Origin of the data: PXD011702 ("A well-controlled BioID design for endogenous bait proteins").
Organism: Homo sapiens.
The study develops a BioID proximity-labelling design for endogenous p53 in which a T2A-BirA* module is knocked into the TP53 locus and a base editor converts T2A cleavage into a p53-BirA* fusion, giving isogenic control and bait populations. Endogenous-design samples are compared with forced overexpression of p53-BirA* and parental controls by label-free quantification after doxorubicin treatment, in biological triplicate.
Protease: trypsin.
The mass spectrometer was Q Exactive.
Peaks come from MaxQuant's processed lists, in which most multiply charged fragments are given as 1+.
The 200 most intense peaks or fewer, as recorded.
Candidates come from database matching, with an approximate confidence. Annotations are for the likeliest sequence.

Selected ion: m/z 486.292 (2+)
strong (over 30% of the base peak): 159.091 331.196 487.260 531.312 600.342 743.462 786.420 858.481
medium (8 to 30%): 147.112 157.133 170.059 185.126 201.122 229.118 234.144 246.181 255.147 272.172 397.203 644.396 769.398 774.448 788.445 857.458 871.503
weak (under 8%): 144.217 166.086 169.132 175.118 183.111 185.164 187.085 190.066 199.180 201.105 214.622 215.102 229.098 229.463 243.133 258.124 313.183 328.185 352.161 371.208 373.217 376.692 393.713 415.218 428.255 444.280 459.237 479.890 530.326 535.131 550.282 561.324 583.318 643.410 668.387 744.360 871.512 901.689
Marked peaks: 331.196 (y(3)+); 531.312 (y(5)+); 743.462 (y(7)+); 229.118 (b(2)+); 644.396 (y(6)+); 201.122 (a(2)+); 234.144 (y(2)+); 147.112 (y(1)+); 328.185 (b(3)+); 444.280 (y(4)+); 415.218 (internal-DVIS); 313.183 (y(3)-H2O+)
Sequences that fit:
1. IDVISIPSK: almost certain
Calculated monoisotopic mass: 970.5699 Da
Intensity explained: 28%
Cleavages seen: 7 of 8
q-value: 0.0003
Protein match: Kinesin-like protein KIF2C (KIF2C, Q99661)
Stretches of unproven order: I1-D2